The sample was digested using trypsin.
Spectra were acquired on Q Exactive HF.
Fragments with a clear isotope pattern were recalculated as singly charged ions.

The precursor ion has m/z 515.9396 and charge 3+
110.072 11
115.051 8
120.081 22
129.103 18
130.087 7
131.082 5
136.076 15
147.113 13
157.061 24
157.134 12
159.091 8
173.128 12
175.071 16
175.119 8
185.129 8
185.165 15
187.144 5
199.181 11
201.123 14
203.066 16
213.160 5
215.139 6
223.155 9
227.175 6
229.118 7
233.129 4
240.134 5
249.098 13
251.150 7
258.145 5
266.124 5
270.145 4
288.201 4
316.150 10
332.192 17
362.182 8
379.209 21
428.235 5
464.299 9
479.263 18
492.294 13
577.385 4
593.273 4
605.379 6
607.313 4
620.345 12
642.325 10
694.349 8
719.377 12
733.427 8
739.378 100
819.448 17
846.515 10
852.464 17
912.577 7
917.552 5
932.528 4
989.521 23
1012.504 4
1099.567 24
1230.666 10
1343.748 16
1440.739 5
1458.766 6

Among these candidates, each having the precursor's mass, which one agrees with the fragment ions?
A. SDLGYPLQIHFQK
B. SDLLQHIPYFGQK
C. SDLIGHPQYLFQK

(B)

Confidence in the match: 99%
Labelled peaks: 147.113 -> y1 | 332.192 -> y3 | 479.263 -> y4 | 240.134 -> y4++ | 642.325 -> y5 | 739.378 -> y6 | 852.464 -> y7 | 989.521 -> y8 | 1230.666 -> y10 | 1343.748 -> y11 | 1458.766 -> y12 | 203.066 -> b2 | 316.150 -> b3 | 694.349 -> b6 | 129.103 -> y1-H2O | 130.087 -> y1-NH3 | 258.145 -> y2-NH3 | 175.071 -> a2 | 199.181 -> int(LL-CO) | 201.123 -> int(DL-CO) | 223.155 -> int(HI-CO) | 227.175 -> int(LL) | 229.118 -> int(DL) | 251.150 -> int(HI) | 266.124 -> int(QH) | 379.209 -> int(LQH) | 492.294 -> int(LLQH) | 593.273 -> int(PYFGQ) | 110.072 -> Imm-H | 120.081 -> Imm-F | 136.076 -> Imm-Y